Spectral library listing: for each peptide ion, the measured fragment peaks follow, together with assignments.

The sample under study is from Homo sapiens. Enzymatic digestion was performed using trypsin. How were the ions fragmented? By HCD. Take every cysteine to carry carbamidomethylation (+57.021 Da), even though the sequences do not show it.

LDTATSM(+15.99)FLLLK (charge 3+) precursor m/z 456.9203
1. [633.434,100] (y5+)
2. [120.081,74] (immonium F)
3. [373.281,59] (y3+)
4. [147.113,58] (y1+)
5. [260.196,54] (y2+)
6. [486.365,47] (y4+)
7. [201.124,43] (a2+)
8. [229.118,41] (b2+)
9. [130.086,30] (y1-NH3+)
10. [129.102,28] (y1-H2O+)
11. [571.272,27] (b6-H2O+)
12. [553.262,25]
13. [145.097,25] (internal TA-CO)
14. [199.071,25] (internal DT-H2O)
15. [173.092,24] (internal TA)
16. [261.159,24] (internal FL)
17. [374.243,24] (internal FLL)
18. [183.112,22]
19. [358.737,21] (y6-CH4SO++)
20. [270.108,20]
21. [199.180,19] (internal LL-CO)
22. [189.086,12] (internal TS)
23. [780.471,12] (y6+)
24. [227.175,12] (internal LL)
25. [153.065,12]
26. [867.501,11] (y7+)
27. [968.542,10] (y8+)
28. [217.082,10] (internal DT)
29. [383.192,10] (b4-H2O+)
30. [242.185,10] (y2-H2O+)
31. [233.163,9] (internal FL-CO)
32. [330.166,9] (b3+)
33. [804.496,9]
34. [343.160,9]
35. [905.552,9]
36. [465.960,9]
37. [389.165,8] (internal DTAT)
38. [231.019,8]
39. [904.566,8]
40. [371.153,8]
41. [393.250,7]
42. [865.381,7] (b8-H2O+)
43. [689.991,7]
44. [415.145,7]
45. [803.501,7] (y7-CH4SO+)
46. [390.737,7] (y6++)
47. [466.230,7]
48. [454.983,7]
49. [256.128,7]
50. [466.764,7]
51. [1400.595,7]
52. [171.076,7] (internal TS-H2O)
53. [718.312,6] (b7-H2O+)
54. [1128.501,6]
55. [136.075,6]
56. [373.095,6]
57. [133.086,6]
58. [244.164,6]
59. [402.755,5]
60. [235.074,5] (internal SM(+15.99))
61. [157.133,5]
62. [120.074,5]
63. [191.035,4]
64. [193.190,4]
Match confidence: 0.99